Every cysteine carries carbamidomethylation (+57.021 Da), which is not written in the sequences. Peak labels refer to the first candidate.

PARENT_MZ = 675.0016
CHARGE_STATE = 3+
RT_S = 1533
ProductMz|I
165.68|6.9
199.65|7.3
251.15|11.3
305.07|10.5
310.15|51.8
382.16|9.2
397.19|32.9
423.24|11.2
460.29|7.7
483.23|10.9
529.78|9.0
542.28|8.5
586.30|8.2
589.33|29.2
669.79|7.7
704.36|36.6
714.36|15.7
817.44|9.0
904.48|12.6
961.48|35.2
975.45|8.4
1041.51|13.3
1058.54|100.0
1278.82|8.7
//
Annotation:
460.29 → y_4
589.33 → y_5
704.36 → y_6
817.44 → y_7
904.48 → y_8
961.48 → y_9
1058.54 → y_10
529.78 → y_10^2
310.15 → b_3
423.24 → b_4
586.30 → b_5
714.36 → b_6
483.23 → b_8^2
1041.51 → y_10-NH3
251.15 → int HI
Rank 1: TAHIYQHNPGSIDESVVR
ID confidence: very high
Mods: none | Monoisotopic mass: 2021.9919 Da | Precursor error: -4.4 ppm | Intensity explained: 78% | Organism: Sordaria macrospora | Neutral mass: 2021.983 Da

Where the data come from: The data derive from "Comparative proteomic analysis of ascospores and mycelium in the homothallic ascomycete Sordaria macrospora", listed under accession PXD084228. Species sampled: Sordaria macrospora. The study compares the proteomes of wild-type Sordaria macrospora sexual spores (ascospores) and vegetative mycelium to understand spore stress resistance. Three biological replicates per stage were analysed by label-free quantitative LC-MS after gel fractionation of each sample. Recorded for this sample: genotype: wild type; medium: SWG medium. The proteins were cleaved with trypsin. Tandem mass spectra were obtained on Q Exactive HF by means of HCD fragmentation.